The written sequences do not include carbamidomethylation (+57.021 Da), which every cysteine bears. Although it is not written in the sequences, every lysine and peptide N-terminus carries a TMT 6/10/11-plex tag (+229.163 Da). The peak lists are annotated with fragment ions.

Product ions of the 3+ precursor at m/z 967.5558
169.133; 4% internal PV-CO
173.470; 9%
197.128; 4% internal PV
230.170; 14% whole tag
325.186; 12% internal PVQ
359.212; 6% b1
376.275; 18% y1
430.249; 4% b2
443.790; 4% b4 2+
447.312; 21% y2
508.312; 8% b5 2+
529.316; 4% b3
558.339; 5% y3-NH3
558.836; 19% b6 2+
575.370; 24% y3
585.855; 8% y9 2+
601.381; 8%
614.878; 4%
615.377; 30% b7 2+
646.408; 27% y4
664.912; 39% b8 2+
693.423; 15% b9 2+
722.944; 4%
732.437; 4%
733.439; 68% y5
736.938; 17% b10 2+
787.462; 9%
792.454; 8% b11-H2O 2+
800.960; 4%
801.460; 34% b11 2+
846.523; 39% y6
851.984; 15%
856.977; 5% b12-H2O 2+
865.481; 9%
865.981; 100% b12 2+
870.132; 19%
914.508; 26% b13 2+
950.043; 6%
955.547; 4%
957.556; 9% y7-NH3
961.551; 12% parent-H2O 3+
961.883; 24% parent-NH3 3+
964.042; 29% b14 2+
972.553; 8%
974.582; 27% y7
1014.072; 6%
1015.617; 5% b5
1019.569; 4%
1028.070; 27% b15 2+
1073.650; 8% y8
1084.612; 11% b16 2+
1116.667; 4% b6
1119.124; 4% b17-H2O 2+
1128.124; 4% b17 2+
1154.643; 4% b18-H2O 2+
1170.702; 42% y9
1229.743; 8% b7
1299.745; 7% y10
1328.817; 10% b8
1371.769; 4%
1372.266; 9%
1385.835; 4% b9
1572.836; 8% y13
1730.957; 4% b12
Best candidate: EAVKETLVGSEEPVQLSAQAK, near certain
Modified residues: only the fixed ones
Calculated mass: 2899.6475 Da
Error: -0.7 ppm
Backbone bonds with an ion: 20 of 20
Protein match: Mitochondrial aspartate-glutamate transporter AGC1 (CTHT_0052990, G0SDU1)
Protein's organism: Chaetomium thermophilum

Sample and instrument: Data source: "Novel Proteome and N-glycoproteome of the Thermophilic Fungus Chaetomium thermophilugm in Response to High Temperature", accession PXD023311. Material from Thermochaetoides thermophila was analysed. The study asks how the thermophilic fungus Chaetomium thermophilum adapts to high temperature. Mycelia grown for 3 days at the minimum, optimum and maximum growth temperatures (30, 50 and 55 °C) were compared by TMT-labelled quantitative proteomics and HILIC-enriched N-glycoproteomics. Sample details: strain: CGMCC 3.17990; material: mycelium; medium: CCM medium; time: 3 days growth; temperature: 30, 50 and 55 °C mixed in one TMT set; fraction: 16. The peptides result from digestion with trypsin. Run on Q Exactive Plus, fragmented with HCD.